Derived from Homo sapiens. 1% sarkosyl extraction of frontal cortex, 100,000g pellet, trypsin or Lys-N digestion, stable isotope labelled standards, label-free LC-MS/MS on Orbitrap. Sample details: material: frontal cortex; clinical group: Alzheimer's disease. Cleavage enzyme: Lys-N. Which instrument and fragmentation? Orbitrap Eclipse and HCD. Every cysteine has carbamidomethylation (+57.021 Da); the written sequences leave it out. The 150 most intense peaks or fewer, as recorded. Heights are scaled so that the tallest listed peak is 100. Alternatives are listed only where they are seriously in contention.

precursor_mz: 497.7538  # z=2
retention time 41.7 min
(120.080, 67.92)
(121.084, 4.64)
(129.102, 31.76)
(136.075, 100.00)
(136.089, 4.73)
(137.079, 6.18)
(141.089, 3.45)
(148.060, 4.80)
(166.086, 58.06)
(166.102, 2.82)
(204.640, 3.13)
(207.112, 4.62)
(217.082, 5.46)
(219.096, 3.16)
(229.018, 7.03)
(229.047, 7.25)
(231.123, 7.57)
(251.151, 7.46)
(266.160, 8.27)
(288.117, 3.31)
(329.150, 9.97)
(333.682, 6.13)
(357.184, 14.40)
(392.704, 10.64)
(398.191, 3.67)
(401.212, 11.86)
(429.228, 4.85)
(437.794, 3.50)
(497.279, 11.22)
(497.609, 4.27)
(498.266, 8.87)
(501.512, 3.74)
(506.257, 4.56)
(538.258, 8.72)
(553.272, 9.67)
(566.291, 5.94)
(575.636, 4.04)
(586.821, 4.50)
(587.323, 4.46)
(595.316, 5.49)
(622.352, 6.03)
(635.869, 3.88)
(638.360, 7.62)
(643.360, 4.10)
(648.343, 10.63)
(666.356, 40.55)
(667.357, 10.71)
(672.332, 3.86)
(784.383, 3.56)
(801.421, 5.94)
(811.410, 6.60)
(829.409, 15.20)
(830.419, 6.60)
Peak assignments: 120.080 = F immonium, 121.084 = F immonium isotope, 136.075 = Y immonium, 137.079 = Y immonium isotope, 166.086 = y1+, 217.082 = int TD, 251.151 = int HL, 266.160 = b2+, 288.117 = int TDA, 329.150 = y2+, 333.682 = b6++, 595.316 = b5+, 638.360 = a6+, 648.343 = b6-H2O+, 666.356 = b6+, 667.357 = b6+ isotope, 811.410 = b7-H2O+
Call: KHLTDAYF (98%)
Modified residues: none | Formula: C47H67N11O13 | Monoisotopic mass: 993.4920 Da | Mass error: +1.1 ppm | Source protein: Large ribosomal subunit protein eL6 (RPL6, Q02878) | Location: 210-217 | Taxon: Homo sapiens